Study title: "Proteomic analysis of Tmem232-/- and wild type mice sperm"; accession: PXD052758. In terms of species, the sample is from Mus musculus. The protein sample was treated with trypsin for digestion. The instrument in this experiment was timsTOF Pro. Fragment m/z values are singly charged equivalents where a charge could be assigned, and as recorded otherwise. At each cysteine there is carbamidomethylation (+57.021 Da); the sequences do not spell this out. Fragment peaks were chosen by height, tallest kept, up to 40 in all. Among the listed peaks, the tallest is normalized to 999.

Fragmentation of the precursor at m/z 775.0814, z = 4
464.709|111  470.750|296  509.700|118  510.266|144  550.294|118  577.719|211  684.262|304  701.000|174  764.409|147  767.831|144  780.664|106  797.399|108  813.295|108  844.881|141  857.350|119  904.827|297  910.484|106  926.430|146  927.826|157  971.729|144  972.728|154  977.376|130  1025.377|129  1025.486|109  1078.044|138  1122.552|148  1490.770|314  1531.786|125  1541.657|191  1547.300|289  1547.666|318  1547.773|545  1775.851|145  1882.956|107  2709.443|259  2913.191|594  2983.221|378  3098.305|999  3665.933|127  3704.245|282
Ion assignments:
2983.22,y(24)
577.72,y(9)^2
1025.38,y(16)^2
857.35,y(7)
550.29,b(5)
910.48,b(8)
Top candidate: LAHVENVFHPVECSYCHCESMMGFR with an M+1 precursor (very low)
Neutral mass: 3096.296 Da (M+1 peak)